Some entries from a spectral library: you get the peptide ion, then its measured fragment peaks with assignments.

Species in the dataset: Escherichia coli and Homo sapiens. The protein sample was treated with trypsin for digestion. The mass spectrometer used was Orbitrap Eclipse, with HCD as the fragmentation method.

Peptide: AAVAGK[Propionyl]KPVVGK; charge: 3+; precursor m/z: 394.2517
86.10,49;
110.07,44;
115.09,73 [a2+];
116.07,11;
129.10,100 [y1-H2O+];
130.09,25 [y1-NH3+];
136.08,29;
140.11,84;
143.08,55 [b2+];
143.12,62;
147.11,38 [y1+];
157.13,13;
158.09,11;
161.09,20;
169.13,25;
171.11,33;
173.13,21;
175.12,59;
186.12,28 [y2-H2O+];
187.11,14 [y2-NH3+];
189.09,16;
197.13,40;
201.12,15;
204.13,84 [y2+];
223.11,51;
228.13,11 [internal-VAG];
242.15,46 [b3+];
246.16,12;
251.15,10;
257.16,12;
274.19,11;
296.20,21 [internal-PVV];
303.20,49 [y3+];
305.69,11;
313.19,55 [b4+];
313.22,15;
325.22,14 [internal-KPV];
345.22,12;
373.26,10;
374.22,27;
406.27,16 [y7++];
412.26,11 [internal-VAGK[Propionyl]];
424.29,21 [internal-KPVV];
434.78,57 [y8++];
470.30,89 [y9++];
473.32,16;
487.30,78;
499.32,87 [y5+];
519.84,21 [y10++];
538.30,43;
544.32,20;
545.34,12;
600.38,55;
609.41,10;
610.38,12;
627.42,45 [y6+];
637.40,14;
665.43,12;
675.36,11;
687.41,26;
689.38,15;
736.47,23;
868.56,24 [y8+];
939.60,14 [y9+]
Match confidence: fairly high

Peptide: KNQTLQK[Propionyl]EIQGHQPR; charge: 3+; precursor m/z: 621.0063
110.07,20 [imm(H)];
129.10,90;
136.08,11;
140.11,85;
147.11,21;
166.11,22;
175.12,46 [y1+];
181.55,37;
199.18,34;
200.10,11;
227.10,19;
227.18,13;
242.15,12 [internal-LQ];
243.11,19 [internal-NQ];
272.17,51 [y2+];
284.17,12;
286.66,13;
287.10,41;
296.16,36;
309.13,19;
361.69,13 [y6++];
386.72,17;
400.23,20 [y3+];
408.20,14;
442.23,12 [internal-QK[Propionyl]E];
449.26,16 [b7++];
469.25,14;
522.31,12;
537.29,18 [y4+];
572.32,38;
585.33,13 [b5+];
594.31,100 [y5+];
612.31,17;
615.33,38 [precursor-NH3+++];
630.33,16 [y10-NH3++];
665.31,35;
695.38,15 [y11++];
698.66,14;
698.99,29;
705.34,22 [y6-NH3+];
713.39,23 [b6+];
716.67,15;
722.37,83 [y6+];
722.67,78;
730.42,34;
745.91,16 [y12++];
770.42,44;
772.43,28;
785.34,12;
801.43,21 [y13-NH3++];
818.33,14;
834.48,36;
835.45,46 [y7+];
841.45,39;
866.96,22 [y14++];
897.51,12 [b7+];
912.38,13;
933.55,26;
964.50,45 [y8+];
998.53,18;
1014.41,33;
1026.56,34 [b8+];
1148.62,13 [y9+];
1276.68,16 [y10+]
Match confidence: fairly high